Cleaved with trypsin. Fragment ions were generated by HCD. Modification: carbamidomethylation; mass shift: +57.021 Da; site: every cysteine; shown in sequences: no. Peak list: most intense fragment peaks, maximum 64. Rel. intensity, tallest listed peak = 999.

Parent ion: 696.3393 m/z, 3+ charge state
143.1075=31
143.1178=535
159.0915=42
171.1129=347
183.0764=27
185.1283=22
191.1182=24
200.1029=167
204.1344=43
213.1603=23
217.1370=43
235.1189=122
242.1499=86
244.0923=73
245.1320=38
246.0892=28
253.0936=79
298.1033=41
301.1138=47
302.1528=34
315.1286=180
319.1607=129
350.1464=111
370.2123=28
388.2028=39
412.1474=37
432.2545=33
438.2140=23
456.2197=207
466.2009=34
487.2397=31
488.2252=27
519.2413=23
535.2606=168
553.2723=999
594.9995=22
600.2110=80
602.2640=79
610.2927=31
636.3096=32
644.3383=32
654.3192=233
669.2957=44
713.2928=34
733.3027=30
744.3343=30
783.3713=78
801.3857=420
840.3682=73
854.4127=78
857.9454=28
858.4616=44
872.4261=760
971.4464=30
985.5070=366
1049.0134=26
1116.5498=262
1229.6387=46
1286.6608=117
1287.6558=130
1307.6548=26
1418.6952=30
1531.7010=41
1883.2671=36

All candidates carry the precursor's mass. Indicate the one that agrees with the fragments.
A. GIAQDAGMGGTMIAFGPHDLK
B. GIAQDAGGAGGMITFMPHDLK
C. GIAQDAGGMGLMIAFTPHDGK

C. Matching the b and y ions to the spectrum gives 6 for A, 3 for B and 14 for C.

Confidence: confident, 99%
Interpreted peaks:
  204.1344 y2
  319.1607 y3
  456.2197 y4
  553.2723 y5
  654.3192 y6
  801.3857 y7
  872.4261 y8
  985.5070 y9
  1116.5498 y10
  1229.6387 y11
  1286.6608 y12
  171.1129 b2
  242.1499 b3
  370.2123 b4
  438.2140 y4-H2O
  535.2606 y5-H2O
  636.3096 y6-H2O
  783.3713 y7-H2O
  854.4127 y8-H2O
  840.3682 b10-H2O
  143.1178 a2
  185.1283 internal-IA
  200.1029 internal-AQ
  217.1370 internal-LM-CO
  235.1189 internal-PH
  244.0923 internal-QD
  245.1320 internal-LM
  246.0892 internal-GGM
  253.0936 internal-HD
  301.1138 internal-DAGG
  302.1528 internal-MGL
  315.1286 internal-AQD
  350.1464 internal-PHD
  1287.6558 y12 13C